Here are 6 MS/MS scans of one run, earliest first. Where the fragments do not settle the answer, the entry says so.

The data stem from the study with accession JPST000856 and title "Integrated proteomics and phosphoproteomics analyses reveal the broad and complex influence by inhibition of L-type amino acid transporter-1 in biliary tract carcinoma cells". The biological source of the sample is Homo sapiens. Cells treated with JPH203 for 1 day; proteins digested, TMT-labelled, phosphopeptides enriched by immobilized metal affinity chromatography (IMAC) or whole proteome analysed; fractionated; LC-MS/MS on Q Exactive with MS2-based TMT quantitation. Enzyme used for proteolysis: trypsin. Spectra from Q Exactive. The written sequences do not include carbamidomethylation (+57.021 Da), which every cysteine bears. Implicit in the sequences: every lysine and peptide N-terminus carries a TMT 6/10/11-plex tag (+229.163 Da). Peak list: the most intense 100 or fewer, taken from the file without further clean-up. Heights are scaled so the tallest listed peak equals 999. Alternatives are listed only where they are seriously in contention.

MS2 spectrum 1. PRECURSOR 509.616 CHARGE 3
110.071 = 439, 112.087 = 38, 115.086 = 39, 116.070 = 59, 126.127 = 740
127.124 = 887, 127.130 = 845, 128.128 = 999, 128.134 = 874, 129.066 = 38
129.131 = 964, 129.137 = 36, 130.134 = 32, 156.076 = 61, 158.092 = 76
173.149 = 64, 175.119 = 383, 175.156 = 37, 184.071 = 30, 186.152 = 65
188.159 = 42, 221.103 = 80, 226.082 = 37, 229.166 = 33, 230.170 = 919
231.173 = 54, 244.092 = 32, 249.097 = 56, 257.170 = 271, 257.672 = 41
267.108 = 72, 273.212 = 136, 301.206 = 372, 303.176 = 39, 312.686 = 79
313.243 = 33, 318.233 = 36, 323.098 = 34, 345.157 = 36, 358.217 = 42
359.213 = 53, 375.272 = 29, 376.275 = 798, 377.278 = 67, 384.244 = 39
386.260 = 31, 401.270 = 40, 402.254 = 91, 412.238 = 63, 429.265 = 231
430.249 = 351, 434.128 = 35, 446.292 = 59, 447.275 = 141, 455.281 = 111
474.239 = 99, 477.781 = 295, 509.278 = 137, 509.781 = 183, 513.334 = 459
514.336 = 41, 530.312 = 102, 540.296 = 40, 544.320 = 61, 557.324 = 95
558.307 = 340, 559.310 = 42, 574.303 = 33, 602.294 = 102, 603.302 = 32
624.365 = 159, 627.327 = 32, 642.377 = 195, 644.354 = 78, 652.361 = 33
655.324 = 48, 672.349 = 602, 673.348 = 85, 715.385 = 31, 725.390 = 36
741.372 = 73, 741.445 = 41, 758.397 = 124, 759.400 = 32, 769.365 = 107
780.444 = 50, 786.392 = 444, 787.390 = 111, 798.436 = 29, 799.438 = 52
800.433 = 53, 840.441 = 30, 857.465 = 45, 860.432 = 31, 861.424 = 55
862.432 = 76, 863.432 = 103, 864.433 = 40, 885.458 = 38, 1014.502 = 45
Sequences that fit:
- AQQ[+0.9840]NNVEHK (confidence 0.45)
- AQQN[+0.9840]NVEHK (confidence 0.25)
- AQ[+0.9840]QNNVEHK (confidence 0.25)
Identified fragments (top candidate): 110.071 = Imm-H; 126.127 = tag reporter; 127.124 = tag reporter; 127.130 = tag reporter; 128.128 = tag reporter; 128.134 = tag reporter; 129.131 = tag reporter; 129.137 = tag reporter; 130.134 = tag reporter; 230.170 = whole tag; 231.173 = whole tag isotope; 244.092 = Q[+0.9840]N internal; 249.097 = EH-H2O internal; 257.170 = y2^2+; 257.672 = y2^2+ isotope; 267.108 = EH internal; 273.212 = a1; 301.206 = b1; 312.686 = y3-H2O^2+; 376.275 = y1; 377.278 = y1 isotope; 401.270 = a2; 412.238 = b2-NH3; 429.265 = b2; 513.334 = y2; 514.336 = y2 isotope; 530.312 = a3; 540.296 = b3-H2O; 558.307 = b3; 559.310 = b3 isotope; 624.365 = y3-H2O; 642.377 = y3; 644.354 = a4; 655.324 = b4-NH3; 672.349 = b4; 673.348 = b4 isotope; 741.445 = y4; 758.397 = a5; 759.400 = a5 isotope; 769.365 = b5-NH3; 786.392 = b5; 787.390 = b5 isotope; 857.465 = a6; 885.458 = b6; 1014.502 = b7

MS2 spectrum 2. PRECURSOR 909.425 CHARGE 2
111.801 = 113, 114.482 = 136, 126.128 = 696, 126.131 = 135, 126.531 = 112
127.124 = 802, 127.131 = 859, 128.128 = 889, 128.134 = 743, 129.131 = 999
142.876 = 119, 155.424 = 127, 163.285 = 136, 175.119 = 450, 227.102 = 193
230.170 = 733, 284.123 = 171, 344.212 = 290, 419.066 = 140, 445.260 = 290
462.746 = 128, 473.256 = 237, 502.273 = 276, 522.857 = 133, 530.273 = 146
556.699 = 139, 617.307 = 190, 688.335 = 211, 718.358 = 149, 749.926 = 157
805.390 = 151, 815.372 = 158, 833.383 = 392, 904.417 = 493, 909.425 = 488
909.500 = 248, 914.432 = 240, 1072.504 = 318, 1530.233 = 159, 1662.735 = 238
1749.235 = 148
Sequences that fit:
- NEGSESAPEGQ[+0.9840]AQQR (confidence 0.80)
- NEGSESAPEGQAQQ[+0.9840]R (confidence 0.10)
- NEGSESAPEGQAQ[+0.9840]QR (confidence 0.05)
Identified fragments (top candidate): 126.128 = tag reporter; 126.131 = tag reporter; 127.124 = tag reporter; 127.131 = tag reporter; 128.128 = tag reporter; 128.134 = tag reporter; 129.131 = tag reporter; 175.119 = y1; 227.102 = PE internal; 230.170 = whole tag; 284.123 = PEG internal; 344.212 = b1; 445.260 = a2; 473.256 = b2; 502.273 = y4; 530.273 = b3; 617.307 = b4; 688.335 = y6; 805.390 = a6; 815.372 = b6-H2O; 833.383 = b6; 904.417 = b7; 909.425 = precursor^2+; 914.432 = y8; 1072.504 = y10

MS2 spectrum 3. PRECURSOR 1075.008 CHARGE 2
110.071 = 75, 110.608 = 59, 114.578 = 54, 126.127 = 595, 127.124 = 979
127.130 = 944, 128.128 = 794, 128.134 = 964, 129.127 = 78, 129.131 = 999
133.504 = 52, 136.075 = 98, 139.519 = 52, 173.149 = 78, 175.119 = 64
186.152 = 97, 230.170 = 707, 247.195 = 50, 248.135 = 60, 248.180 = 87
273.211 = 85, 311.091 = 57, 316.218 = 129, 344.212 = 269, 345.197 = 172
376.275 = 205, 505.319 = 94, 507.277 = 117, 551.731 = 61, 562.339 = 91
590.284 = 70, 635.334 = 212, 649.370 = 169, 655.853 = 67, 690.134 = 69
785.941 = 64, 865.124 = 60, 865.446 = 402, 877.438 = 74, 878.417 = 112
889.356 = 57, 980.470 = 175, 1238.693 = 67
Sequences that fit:
- NYQQN[+0.9840]YQN[+0.9840]SESGEK (confidence 0.50)
- NYQQ[+0.9840]NYQN[+0.9840]SESGEK (confidence 0.30)
- NYQQNYQ[+0.9840]N[+0.9840]SESGEK (confidence 0.15)
Identified fragments (top candidate): 126.127 = tag reporter; 127.124 = tag reporter; 127.130 = tag reporter; 128.128 = tag reporter; 128.134 = tag reporter; 129.127 = tag reporter; 129.131 = tag reporter; 136.075 = Imm-Y; 230.170 = whole tag; 316.218 = a1; 344.212 = b1; 376.275 = y1; 505.319 = y2; 507.277 = b2; 562.339 = y3; 635.334 = b3; 649.370 = y4; 865.446 = y6; 878.417 = b5; 980.470 = y7

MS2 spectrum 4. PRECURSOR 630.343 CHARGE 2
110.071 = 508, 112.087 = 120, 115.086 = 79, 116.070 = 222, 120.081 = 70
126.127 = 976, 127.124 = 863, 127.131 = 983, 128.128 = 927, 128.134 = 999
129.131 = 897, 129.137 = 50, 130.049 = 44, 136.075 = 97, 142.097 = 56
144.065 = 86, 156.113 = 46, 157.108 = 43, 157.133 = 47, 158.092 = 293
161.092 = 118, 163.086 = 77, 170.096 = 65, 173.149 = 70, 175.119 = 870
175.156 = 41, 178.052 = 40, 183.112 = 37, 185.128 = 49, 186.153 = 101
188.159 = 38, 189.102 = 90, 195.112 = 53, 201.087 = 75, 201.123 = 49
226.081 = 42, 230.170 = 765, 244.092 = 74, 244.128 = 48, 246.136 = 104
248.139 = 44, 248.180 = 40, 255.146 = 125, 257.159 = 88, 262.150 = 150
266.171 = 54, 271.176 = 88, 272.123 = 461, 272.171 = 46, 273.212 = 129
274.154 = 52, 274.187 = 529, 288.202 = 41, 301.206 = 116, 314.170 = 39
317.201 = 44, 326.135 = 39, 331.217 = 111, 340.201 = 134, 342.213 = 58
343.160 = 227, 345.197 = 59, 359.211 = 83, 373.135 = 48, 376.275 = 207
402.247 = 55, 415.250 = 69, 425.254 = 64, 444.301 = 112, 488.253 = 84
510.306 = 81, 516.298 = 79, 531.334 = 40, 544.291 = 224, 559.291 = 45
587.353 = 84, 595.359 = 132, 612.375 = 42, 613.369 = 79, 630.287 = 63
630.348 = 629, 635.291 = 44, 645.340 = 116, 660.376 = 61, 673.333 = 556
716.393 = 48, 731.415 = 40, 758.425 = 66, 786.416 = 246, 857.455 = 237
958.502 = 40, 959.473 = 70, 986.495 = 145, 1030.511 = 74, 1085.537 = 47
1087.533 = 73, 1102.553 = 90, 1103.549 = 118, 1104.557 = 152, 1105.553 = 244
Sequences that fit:
- ANEEIAQ[+0.9840]VR (confidence 0.99)
Theoretical neutral mass: 1258.6720 Da
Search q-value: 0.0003
Identified fragments: 112.087 = Imm-R-NH3; 126.127 = tag reporter; 127.124 = tag reporter; 127.131 = tag reporter; 128.128 = tag reporter; 128.134 = tag reporter; 129.131 = tag reporter; 129.137 = tag reporter; 157.108 = y1-H2O; 158.092 = y1-NH3; 175.119 = y1; 230.170 = whole tag; 257.159 = y2-NH3; 273.212 = a1; 274.187 = y2; 301.206 = b1; 314.170 = EIA internal; 373.135 = NEE internal; 415.250 = b2; 516.298 = a3; 544.291 = b3; 587.353 = y5; 645.340 = a4; 673.333 = b4; 716.393 = y6; 758.425 = a5; 786.416 = b5; 857.455 = b6; 958.502 = a7; 959.473 = y8; 986.495 = b7

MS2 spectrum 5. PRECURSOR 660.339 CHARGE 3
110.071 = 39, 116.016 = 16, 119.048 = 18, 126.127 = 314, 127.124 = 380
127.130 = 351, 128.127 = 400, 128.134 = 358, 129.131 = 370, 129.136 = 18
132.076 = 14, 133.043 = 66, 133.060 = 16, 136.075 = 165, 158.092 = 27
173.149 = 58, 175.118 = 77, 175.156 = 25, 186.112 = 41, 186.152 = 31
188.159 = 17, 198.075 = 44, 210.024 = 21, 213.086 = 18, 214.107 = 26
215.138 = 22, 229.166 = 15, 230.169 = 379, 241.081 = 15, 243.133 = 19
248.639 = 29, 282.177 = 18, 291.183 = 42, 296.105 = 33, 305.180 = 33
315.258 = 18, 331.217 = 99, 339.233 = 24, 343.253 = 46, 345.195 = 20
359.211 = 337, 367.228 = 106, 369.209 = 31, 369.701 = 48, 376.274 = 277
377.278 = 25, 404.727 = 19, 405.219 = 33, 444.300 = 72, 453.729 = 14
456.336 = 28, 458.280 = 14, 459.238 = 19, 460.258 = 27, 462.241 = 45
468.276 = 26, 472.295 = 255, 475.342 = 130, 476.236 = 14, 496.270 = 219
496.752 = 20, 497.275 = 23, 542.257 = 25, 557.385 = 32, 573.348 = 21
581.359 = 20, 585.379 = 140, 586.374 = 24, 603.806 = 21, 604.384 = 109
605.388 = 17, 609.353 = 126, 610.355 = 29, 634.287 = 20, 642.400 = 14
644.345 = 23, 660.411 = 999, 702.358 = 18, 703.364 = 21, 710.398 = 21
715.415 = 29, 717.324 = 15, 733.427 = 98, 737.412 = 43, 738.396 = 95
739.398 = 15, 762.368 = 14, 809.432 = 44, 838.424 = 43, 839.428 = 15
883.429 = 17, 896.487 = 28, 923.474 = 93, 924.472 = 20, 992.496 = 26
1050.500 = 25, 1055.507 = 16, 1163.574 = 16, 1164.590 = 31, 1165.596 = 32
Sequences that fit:
- HELQ[+0.9840]ANCYEEVK (confidence 0.98)
Theoretical neutral mass: 1977.9872 Da
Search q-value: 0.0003
Identified fragments: 110.071 = Imm-H; 126.127 = tag reporter; 127.124 = tag reporter; 127.130 = tag reporter; 128.127 = tag reporter; 128.134 = tag reporter; 129.131 = tag reporter; 129.136 = tag reporter; 133.043 = Imm-C(cam); 136.075 = Imm-Y; 230.169 = whole tag; 248.639 = b2^2+; 305.180 = b3^2+; 339.233 = a1; 367.228 = b1; 369.701 = b4^2+; 376.274 = y1; 377.278 = y1 isotope; 405.219 = b5^2+; 453.729 = b6-NH3^2+; 462.241 = b6^2+; 468.276 = a2; 475.342 = y2; 496.270 = b2; 497.275 = b2 isotope; 542.257 = b7^2+; 581.359 = a3; 586.374 = y3-H2O; 604.384 = y3; 605.388 = y3 isotope; 609.353 = b3; 610.355 = b3 isotope; 710.398 = a4; 715.415 = y4-H2O; 733.427 = y4; 738.396 = b4; 739.398 = b4 isotope; 809.432 = b5; 896.487 = y5; 923.474 = b6; 924.472 = b6 isotope

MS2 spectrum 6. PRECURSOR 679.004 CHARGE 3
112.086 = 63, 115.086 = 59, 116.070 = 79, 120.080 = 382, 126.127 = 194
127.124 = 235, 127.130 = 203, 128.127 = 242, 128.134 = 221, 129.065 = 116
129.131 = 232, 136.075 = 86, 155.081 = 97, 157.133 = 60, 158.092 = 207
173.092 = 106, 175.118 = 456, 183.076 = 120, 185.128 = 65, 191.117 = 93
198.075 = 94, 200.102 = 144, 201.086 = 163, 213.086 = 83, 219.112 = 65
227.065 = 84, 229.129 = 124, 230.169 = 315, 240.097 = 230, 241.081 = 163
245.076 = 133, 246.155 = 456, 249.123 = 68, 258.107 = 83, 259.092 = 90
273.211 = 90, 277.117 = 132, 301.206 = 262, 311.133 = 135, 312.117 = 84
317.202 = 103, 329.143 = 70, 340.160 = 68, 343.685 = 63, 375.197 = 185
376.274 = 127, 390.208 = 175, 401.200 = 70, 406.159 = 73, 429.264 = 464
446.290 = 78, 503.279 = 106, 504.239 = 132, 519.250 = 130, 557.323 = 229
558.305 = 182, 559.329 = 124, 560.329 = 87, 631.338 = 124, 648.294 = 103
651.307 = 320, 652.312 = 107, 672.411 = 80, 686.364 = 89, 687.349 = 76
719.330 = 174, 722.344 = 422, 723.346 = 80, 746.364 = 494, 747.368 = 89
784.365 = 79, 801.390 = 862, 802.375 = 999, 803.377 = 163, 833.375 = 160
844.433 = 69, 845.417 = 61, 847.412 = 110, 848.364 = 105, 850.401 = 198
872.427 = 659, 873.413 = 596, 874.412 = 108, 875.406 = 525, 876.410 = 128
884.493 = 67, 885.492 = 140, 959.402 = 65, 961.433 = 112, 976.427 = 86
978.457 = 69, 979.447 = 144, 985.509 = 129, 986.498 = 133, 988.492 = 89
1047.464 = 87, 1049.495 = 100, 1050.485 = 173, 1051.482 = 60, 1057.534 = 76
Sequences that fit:
- AQQEDALAQ[+0.9840]QAFEEAR (confidence 0.75)
- AQQEDALAQQAFEEAR at M+1 (confidence 0.05)
- anything else (confidence 0.20)
Identified fragments (top candidate): 112.086 = Imm-R-NH3; 120.080 = Imm-F; 126.127 = tag reporter; 127.124 = tag reporter; 127.130 = tag reporter; 128.127 = tag reporter; 128.134 = tag reporter; 129.131 = tag reporter; 157.133 = AL-CO internal; 158.092 = y1-NH3; 173.092 = AQ[+0.9840]-CO internal; 175.118 = y1; 185.128 = AL internal; 191.117 = AF-CO internal; 200.102 = QA internal; 201.086 = AQ[+0.9840] internal; 219.112 = AF internal; 227.065 = ED-H2O internal; 229.129 = y2-NH3; 230.169 = whole tag; 240.097 = QE-H2O internal; 241.081 = EE-H2O internal; 245.076 = ED internal; 246.155 = y2; 249.123 = FE-CO internal; 258.107 = QE internal; 259.092 = EE internal; 273.211 = a1; 277.117 = FE internal; 301.206 = b1; 329.143 = AQ[+0.9840]Q internal; 375.197 = y3; 406.159 = FEE internal; 429.264 = b2; 504.239 = y4; 557.323 = b3; 651.307 = y5; 652.312 = y5 isotope; 686.364 = b4; 722.344 = y6; 723.346 = y6 isotope; 784.365 = b5-NH3; 801.390 = b5; 833.375 = y7-NH3; 844.433 = a6; 850.401 = y7; 872.427 = b6; 961.433 = y8-H2O; 979.447 = y8; 985.509 = b7; 1050.485 = y9; 1051.482 = y9 isotope